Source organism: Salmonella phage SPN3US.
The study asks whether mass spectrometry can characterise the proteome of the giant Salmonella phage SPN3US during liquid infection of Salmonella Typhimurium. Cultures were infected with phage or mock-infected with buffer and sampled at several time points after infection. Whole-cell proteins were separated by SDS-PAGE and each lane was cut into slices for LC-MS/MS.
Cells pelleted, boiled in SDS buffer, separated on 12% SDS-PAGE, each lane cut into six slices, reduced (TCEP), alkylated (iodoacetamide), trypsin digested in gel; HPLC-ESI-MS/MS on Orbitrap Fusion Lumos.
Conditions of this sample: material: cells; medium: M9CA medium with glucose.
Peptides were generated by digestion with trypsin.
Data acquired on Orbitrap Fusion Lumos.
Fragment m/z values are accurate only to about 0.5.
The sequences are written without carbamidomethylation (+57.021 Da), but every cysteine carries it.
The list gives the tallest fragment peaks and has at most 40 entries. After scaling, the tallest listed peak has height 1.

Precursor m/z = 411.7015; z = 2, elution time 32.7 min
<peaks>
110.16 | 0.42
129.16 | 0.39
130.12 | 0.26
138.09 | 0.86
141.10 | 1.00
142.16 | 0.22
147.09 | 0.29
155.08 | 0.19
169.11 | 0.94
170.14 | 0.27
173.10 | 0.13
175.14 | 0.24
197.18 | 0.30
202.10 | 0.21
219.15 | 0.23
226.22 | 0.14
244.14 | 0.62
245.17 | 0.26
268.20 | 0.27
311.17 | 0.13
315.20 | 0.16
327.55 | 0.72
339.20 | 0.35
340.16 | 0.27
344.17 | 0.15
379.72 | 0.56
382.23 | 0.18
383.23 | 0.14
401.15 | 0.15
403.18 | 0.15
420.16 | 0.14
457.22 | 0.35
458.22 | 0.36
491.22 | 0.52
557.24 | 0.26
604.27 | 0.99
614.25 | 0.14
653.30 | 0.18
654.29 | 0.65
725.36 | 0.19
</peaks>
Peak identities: 175.14 (y1+) | 420.16 (y3+) | 491.22 (y4+) | 604.27 (y5+) | 219.15 (b2+)
Match: AM(ox)LANMR 90%
Error: -0.4 ppm
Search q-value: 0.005
Residues the ladder does not order: A1-M2, N5-M6